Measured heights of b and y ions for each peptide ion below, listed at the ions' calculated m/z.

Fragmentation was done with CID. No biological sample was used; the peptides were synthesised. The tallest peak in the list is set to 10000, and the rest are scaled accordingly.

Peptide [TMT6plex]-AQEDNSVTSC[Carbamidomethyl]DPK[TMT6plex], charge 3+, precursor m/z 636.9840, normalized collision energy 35
237.168 , 800 = y2++
294.681 , 200 = y3++
374.697 , 1100 = y4++
376.276 , 800 = y1
418.213 , 1100 = y5++
429.266 , 100 = b2
468.737 , 3799 = y6++
473.328 , 10000 = y2
518.271 , 500 = y7++
558.308 , 500 = b3
561.787 , 400 = y8++
588.355 , 4299 = y3
618.808 , 1899 = y9++
673.335 , 400 = b4
748.386 , 2000 = y4
787.378 , 500 = b5
804.872 , 100 = y12++
835.418 , 1400 = y5
874.410 , 900 = b6
936.466 , 1600 = y6
973.479 , 4500 = b7
1074.526 , 1500 = b8
1161.558 , 400 = b9
1436.616 , 300 = b11

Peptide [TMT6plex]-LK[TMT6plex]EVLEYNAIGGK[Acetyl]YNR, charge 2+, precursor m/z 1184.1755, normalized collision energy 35
343.254 , 300 = b1
452.225 , 600 = y3
460.751 , 200 = y8++
622.331 , 400 = y4
663.826 , 100 = y11++
679.352 , 1300 = y5
700.512 , 4700 = b2
720.367 , 500 = y12++
724.432 , 2600 = b8++
736.374 , 5601 = y6
759.950 , 4099 = b9++
816.492 , 1300 = b10++
829.555 , 10000 = b3
834.423 , 200 = y14++
845.003 , 700 = b11++
849.458 , 2600 = y7
873.514 , 400 = b12++
920.495 , 3000 = y8
928.623 , 6499 = b4
958.567 , 900 = b13++
1013.052 , 2500 = y15++
1034.538 , 3999 = y9
1040.098 , 900 = b14++
1041.707 , 6699 = b5
1097.120 , 2500 = b15++
1170.750 , 5000 = b6
1197.601 , 8599 = y10
1326.644 , 5298 = y11
1333.813 , 2600 = b7
1439.728 , 4900 = y12
1447.856 , 3799 = b8
1518.893 , 4199 = b9
1538.796 , 4399 = y13
1631.977 , 3601 = b10
1667.839 , 2600 = y14
1688.999 , 1100 = b11
1746.020 , 700 = b12
1916.126 , 400 = b13

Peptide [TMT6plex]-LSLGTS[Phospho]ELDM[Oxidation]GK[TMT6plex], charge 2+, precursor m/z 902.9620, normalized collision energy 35
343.254 , 400 = b1
376.276 , 800 = y1
430.286 , 300 = b2
433.297 , 200 = y2
543.370 , 300 = b3
580.333 , 800 = y3
600.392 , 300 = b4
631.781 , 200 = y9++
688.323 , 100 = y10++
695.360 , 200 = y4
701.440 , 300 = b5
731.839 , 200 = y11++
808.444 , 10000 = y5
868.438 , 100 = b6
937.486 , 400 = y6
1104.485 , 100 = y7
1110.565 , 200 = b8
1225.591 , 600 = b9
1262.554 , 200 = y9
1429.648 , 100 = b11
1462.670 , 200 = y11

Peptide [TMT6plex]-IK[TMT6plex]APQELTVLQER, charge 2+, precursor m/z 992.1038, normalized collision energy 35
343.254 , 870 = b1
432.220 , 870 = y3
545.304 , 1305 = y4
563.355 , 1740 = b6++
619.897 , 1740 = b7++
644.373 , 870 = y5
670.421 , 3044 = b8++
700.512 , 6523 = b2
719.955 , 2610 = b9++
745.420 , 870 = y6
771.549 , 6089 = b3
776.497 , 2610 = b10++
820.980 , 3044 = y12++
840.527 , 1305 = b11++
858.504 , 3914 = y7
905.048 , 2174 = b12++
1115.605 , 435 = y9
1125.703 , 3479 = b6
1212.658 , 10000 = y10
1238.787 , 1305 = b7
1283.695 , 6523 = y11
1339.835 , 1740 = b8
1438.903 , 2610 = b9
1551.987 , 1740 = b10
1640.953 , 4348 = y12
1680.046 , 870 = b11
1809.089 , 3044 = b12

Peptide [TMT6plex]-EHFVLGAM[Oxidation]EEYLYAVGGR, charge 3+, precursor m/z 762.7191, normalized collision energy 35
230.137 , 2603 = y5++
248.639 , 959 = b2++
289.162 , 2329 = y3
322.174 , 548 = b3++
359.213 , 959 = b1
368.211 , 137 = y7++
371.708 , 1096 = b4++
388.230 , 2466 = y4
428.250 , 1096 = b5++
449.743 , 274 = y8++
456.761 , 1781 = b6++
459.267 , 3425 = y5
492.279 , 1370 = b7++
496.272 , 1370 = b2
514.264 , 274 = y9++
565.797 , 3013 = b8++
578.785 , 1370 = y10++
622.331 , 5752 = y6
630.318 , 4521 = b9++
643.340 , 2603 = b3
652.303 , 1918 = y11++
687.822 , 1781 = y12++
694.840 , 6577 = b10++
716.332 , 1644 = y13++
735.415 , 10000 = y7
742.409 , 9590 = b4
772.874 , 822 = y14++
822.409 , 685 = y15++
832.913 , 9453 = b12++
855.493 , 4109 = b5
895.943 , 685 = y16++
898.478 , 4109 = y8
912.514 , 1506 = b6
914.445 , 3289 = b13++
949.963 , 3972 = b14++
964.472 , 1506 = y17++
983.551 , 1506 = b7
999.498 , 7671 = b15++
1027.521 , 2466 = y9
1056.519 , 2603 = b17++
1130.587 , 274 = b8
1156.563 , 1506 = y10
1259.629 , 137 = b9
1303.599 , 548 = y11
1374.636 , 137 = y12
1431.657 , 411 = y13

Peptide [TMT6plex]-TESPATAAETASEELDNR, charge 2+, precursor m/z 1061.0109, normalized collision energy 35
331.218 , 1616 = b1
404.189 , 505 = y3
460.260 , 5654 = b2
517.273 , 3132 = y4
517.741 , 606 = y9++
547.292 , 6362 = b3
582.262 , 404 = y10++
617.781 , 404 = y11++
644.345 , 505 = b4
646.315 , 3030 = y5
715.382 , 3333 = b5
775.358 , 1010 = y6
787.868 , 707 = y15++
816.430 , 2727 = b6
831.384 , 303 = y16++
862.390 , 1919 = y7
887.467 , 4949 = b7
895.906 , 101 = y17++
933.427 , 3232 = y8
958.504 , 4849 = b8
1034.475 , 6060 = y9
1087.547 , 4041 = b9
1163.517 , 1515 = y10
1188.595 , 1616 = b10
1234.555 , 3030 = y11
1259.632 , 2323 = b11
1305.592 , 2727 = y12
1346.664 , 1111 = b12
1406.639 , 1718 = y13
1475.706 , 2727 = b13
1477.677 , 1718 = y14
1574.729 , 7070 = y15
1604.749 , 2424 = b14
1661.761 , 4546 = y16
1717.833 , 606 = b15
1790.804 , 1718 = y17
1832.860 , 10000 = b16
1946.903 , 909 = b17

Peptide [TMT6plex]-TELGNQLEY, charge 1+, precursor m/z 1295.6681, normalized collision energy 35
460.260 , 1100 = b2
573.345 , 1000 = b3
630.366 , 800 = b4
744.409 , 1600 = b5
836.415 , 100 = y7
872.468 , 4500 = b6
965.457 , 100 = y8
985.552 , 4500 = b7
1114.594 , 10000 = b8